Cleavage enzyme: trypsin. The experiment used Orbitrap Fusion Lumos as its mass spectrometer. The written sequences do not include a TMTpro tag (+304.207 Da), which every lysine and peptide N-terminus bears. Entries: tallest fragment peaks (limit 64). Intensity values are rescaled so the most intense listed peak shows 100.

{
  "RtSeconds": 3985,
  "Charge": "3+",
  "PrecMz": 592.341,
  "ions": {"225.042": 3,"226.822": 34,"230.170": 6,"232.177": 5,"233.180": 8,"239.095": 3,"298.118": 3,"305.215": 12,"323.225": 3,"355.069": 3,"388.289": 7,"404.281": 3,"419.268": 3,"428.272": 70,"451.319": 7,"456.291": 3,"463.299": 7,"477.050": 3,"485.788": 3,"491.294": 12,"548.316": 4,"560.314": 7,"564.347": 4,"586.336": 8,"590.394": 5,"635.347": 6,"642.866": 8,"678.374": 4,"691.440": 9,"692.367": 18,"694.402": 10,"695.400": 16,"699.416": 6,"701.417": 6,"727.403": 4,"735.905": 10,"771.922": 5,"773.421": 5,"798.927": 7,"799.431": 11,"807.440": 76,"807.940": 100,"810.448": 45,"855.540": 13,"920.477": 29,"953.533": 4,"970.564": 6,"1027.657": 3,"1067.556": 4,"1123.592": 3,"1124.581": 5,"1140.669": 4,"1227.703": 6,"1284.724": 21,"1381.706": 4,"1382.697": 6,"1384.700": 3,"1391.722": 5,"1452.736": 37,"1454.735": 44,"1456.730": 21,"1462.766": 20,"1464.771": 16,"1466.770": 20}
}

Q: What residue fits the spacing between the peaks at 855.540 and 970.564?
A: Gap 115.024: aspartate (D), residue mass 115.027.

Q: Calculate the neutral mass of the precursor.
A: It is 1774.001 Da, since (m/z − 1.00728) × 3 gives that value.

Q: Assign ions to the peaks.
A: 428.272 y4^2, 920.477 b6, 1284.724 y9, 692.367 b4, 855.540 y4, 491.294 b1, 305.215 tag ion, 691.440 y3-NH3, 642.866 y9^2, 586.336 precursor-H2O^3, 463.299 a1, 970.564 y5, 1227.703 y8, 635.347 b3, 590.394 y2-NH3, 548.316 b2, 1140.669 y7, 1067.556 b7, 953.533 y5-NH3, 485.788 y5^2, 419.268 y4-H2O^2

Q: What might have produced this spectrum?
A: WGSGIDFTKR
Match confidence: almost certain

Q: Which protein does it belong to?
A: Uncharacterized protein (Bd1104, Q6MNX3), residues 62 to 71.

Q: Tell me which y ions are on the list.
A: y4, y5, y7, y8 and y9.